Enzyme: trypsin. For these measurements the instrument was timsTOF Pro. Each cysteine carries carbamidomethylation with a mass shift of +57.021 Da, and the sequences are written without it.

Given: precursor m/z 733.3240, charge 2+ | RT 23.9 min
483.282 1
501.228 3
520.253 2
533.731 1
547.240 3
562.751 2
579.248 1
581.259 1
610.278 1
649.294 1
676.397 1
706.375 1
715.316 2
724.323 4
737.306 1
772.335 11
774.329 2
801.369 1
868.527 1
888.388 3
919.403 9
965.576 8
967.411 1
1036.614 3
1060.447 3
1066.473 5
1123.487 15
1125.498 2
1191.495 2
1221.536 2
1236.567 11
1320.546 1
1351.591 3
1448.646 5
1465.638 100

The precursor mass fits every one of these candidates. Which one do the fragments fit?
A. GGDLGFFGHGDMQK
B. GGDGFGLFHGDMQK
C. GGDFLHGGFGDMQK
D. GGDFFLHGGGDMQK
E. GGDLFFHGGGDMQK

Choice A (GGDLGFFGHGDMQK). Matched b and y ions: 10 for A, 6 for B, 5 for C, 5 for D and 6 for E.

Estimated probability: 0.99
Marked peaks: 715.316 [y6], 772.335 [y7], 919.403 [y8], 1066.473 [y9], 533.731 [y9++], 1123.487 [y10], 1236.567 [y11], 1351.591 [y12], 547.240 [b6], 888.388 [b9], 1060.447 [b11], 1191.495 [b12], 610.278 [y11-NH3++], 724.323 [prec-H2O++], 1465.638 [prec]